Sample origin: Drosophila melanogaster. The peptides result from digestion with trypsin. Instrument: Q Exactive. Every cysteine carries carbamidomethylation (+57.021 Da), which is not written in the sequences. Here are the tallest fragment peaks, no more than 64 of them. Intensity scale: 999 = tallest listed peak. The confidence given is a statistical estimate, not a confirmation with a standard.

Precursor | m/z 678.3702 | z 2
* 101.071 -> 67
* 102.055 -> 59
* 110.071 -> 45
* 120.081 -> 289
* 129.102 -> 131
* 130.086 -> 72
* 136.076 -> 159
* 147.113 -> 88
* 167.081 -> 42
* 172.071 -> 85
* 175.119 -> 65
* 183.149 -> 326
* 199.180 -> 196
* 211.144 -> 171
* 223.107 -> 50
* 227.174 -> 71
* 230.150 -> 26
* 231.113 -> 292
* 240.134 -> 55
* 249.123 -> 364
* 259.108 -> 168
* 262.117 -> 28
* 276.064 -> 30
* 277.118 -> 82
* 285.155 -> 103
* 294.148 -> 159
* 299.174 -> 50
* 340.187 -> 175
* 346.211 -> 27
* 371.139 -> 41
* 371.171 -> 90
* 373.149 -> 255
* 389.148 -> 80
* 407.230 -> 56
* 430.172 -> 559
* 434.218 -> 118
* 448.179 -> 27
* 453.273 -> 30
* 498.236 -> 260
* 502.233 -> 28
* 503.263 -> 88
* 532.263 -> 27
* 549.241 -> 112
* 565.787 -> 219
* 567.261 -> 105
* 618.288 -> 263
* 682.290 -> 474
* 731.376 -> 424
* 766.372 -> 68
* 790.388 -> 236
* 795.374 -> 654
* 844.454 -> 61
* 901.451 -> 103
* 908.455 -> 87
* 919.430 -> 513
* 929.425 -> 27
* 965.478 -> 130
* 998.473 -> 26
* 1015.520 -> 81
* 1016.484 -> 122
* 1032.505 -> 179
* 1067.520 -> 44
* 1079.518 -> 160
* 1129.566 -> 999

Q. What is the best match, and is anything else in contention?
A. ILPLELQDMQR
Match probability: 0.99

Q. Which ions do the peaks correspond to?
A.
imm Q	101.071
imm E	102.055
y1	175.119
a2	199.180
b2	227.174
PLE internal	340.187
y3	434.218
LPLE internal	453.273
y4	549.241
y6	790.388
y7	919.430
y8	1032.505
y9	1129.566
Another precursor seems to contribute: EFNGLIDCLM[Oxidation]K (2+, m/z 678.32): y1 147.113, b2 277.118, y2 294.148, y3 407.230, b4 448.179, y4 567.261, y5 682.290, y6 795.374, y7 908.455, y8 965.478, y9 1079.518